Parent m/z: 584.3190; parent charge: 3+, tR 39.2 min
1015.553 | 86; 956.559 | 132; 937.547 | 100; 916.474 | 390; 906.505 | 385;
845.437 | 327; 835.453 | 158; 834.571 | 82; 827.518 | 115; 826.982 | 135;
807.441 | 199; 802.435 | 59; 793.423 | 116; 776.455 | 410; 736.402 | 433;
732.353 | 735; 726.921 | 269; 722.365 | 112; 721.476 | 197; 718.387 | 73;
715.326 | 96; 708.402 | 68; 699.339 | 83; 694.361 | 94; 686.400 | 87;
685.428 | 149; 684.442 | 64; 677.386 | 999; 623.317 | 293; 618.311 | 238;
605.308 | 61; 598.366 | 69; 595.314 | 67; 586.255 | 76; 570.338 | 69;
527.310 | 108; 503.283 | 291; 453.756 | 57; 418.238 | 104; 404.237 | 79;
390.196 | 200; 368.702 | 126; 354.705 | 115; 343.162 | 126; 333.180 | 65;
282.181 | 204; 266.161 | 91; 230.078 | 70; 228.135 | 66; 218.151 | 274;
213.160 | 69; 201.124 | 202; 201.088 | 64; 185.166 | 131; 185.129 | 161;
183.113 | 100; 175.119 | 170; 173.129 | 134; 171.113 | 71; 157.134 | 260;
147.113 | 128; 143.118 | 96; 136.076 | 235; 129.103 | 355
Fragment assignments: 129.103 y1-H2O | 143.118 int VA-CO | 147.113 y1 | 157.134 int AI-CO | 171.113 int VA | 185.129 int AI | 185.166 int IV-CO | 201.124 y2-NH3 | 213.160 int IV | 218.151 y2 | 228.135 int IN | 230.078 int ND | 266.161 b2 | 333.180 y3 | 343.162 int IND | 368.702 b6++ | 390.196 y4 | 418.238 b7++ | 453.756 b8++ | 503.283 y5 | 605.308 b5-H2O | 618.311 y6 | 623.317 b5 | 708.402 a6 | 715.326 y7-NH3 | 718.387 b6-H2O | 732.353 y7 | 736.402 b6 | 845.437 y8 | 906.505 b8 | 916.474 y9 | 1015.553 y10
Rank 1: KHDIEIVAINDLGDAK (possible, 50%); KHDLEIVAINDLGDAK (possible, 50%)
I/L variants: identical fragment masses.

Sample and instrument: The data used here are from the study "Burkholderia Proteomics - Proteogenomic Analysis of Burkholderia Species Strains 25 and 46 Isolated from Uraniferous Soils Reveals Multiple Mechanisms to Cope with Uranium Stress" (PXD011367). The sample material stems from Burkholderia sp. H5.7(2011). Experimental condition: strain: SRS-46; genome: SAMN08567954; material: cells; treatment: uranyl nitrate; dose: 1000 µM uranium; time: 1 day; medium: 4 M medium with 0.04% yeast extract. The digesting enzyme was trypsin. The peptides were measured on Q Exactive.